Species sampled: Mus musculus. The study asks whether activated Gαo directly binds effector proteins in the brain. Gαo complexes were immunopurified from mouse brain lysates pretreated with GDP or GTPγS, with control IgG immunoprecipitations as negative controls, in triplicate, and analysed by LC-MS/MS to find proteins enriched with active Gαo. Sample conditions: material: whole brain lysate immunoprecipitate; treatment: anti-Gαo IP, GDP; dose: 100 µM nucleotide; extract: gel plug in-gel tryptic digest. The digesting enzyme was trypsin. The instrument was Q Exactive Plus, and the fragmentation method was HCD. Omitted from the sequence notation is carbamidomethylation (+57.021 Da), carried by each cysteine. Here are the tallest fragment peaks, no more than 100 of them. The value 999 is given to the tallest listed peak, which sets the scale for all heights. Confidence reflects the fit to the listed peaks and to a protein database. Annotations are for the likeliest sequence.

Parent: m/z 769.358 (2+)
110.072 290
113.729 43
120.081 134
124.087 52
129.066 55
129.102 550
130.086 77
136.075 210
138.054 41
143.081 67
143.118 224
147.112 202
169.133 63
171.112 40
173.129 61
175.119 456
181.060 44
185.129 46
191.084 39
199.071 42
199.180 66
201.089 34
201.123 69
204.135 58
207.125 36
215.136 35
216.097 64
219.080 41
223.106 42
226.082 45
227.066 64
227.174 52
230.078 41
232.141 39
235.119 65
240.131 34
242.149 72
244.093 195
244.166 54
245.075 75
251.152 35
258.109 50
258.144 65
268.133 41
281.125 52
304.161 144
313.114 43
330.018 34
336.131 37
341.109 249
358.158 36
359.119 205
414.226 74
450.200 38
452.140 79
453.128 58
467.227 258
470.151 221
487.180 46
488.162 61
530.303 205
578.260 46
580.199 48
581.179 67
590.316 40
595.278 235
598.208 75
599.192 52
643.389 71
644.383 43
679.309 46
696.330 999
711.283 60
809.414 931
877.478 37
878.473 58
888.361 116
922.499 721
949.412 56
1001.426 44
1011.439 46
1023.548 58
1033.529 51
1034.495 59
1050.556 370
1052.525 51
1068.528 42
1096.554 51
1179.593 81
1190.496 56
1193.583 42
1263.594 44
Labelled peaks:
mz,ion
136.075,immonium Y
175.119,y1
199.180,internal LL-28
215.136,internal LT
216.097,internal NE-28
226.082,internal NE-18
227.066,b2-18
227.174,internal LL
230.078,internal DN
242.149,internal QL
244.093,internal NE
245.075,b2
258.109,internal EQ
304.161,y2
341.109,b3-18
359.119,b3
450.200,y3-17
467.227,y3
470.151,b4-18
487.180,internal DNEQ
488.162,b4
578.260,y4-17
595.278,y4
598.208,b5-18
599.192,b5-17
679.309,y5-17
696.330,y5
809.414,y6
922.499,y7
1033.529,y8-17
1050.556,y8
1179.593,y9
Putative IDs:
- EDNEQLLTQYER (confidence 99%)
Mods: none
Chemical formula: C64H100N18O26
Monoisotopic mass: 1536.7056 Da
Matched intensity: 59%
Bond coverage: 10 of 11
Source protein: C-Jun-amino-terminal kinase-interacting protein 3 (Mapk8ip3, Q9ESN9)
Location: 85-96